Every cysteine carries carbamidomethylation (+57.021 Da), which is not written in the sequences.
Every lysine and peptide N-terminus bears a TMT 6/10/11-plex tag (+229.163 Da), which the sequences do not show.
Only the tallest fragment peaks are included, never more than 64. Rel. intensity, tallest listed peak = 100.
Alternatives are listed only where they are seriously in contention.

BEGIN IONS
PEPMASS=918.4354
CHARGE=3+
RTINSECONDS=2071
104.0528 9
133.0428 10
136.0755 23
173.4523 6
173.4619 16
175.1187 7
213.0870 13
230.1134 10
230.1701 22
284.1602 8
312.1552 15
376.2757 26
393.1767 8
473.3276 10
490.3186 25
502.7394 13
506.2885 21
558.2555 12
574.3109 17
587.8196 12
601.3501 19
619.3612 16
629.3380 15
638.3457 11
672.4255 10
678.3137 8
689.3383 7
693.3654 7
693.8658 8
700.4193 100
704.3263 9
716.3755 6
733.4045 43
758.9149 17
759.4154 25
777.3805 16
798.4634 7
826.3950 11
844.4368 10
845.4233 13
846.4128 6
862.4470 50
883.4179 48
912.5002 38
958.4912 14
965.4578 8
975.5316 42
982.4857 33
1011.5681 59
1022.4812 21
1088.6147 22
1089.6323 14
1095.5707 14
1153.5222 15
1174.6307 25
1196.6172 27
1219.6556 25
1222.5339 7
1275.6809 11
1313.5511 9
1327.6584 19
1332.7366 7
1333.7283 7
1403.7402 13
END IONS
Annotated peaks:
- 175.1187: y(1)
- 574.3109: y(4)
- 689.3383: y(5)
- 826.3950: y(6)
- 883.4179: y(7)
- 982.4857: y(8)
- 1095.5707: y(9)
- 1196.6172: y(10)
- 1327.6584: y(11)
- 678.3137: b(3)
- 777.3805: b(4)
- 965.4578: b(6)
- 1022.4812: b(7)
- 1153.5222: b(8)
- 1313.5511: b(9)
- 104.0528: Imm-M
- 133.0428: Imm-C(cam)
- 230.1701: whole tag
Proposed peptides: {"M[Oxidation]WDVSTGMCLMTLVGHDNWVR": "99%"}
Mods: oxidation on M1 | Formula: C116[13C]4H186N31[15N]O34S4 | Theoretical neutral mass: 2752.2797 Da | Mass error: +1.7 ppm | Explained intensity: 26% | Cleavages seen: 15 of 20 | Protein match: Platelet-activating factor acetylhydrolase IB subunit beta (PAFAH1B1, P43034) | Residues: 322-342 | Organism: Homo sapiens | Order not fixed by the main ion series: M1-D3, S5-T6, N18-V20

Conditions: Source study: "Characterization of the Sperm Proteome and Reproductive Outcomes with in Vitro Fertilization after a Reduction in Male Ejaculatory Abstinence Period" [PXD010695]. Species of origin: Homo sapiens. Sample conditions: material: sperm from semen; clinical group: normal. Protein digestion was performed with trypsin. Recorded with HCD fragmentation (instrument: Orbitrap Fusion).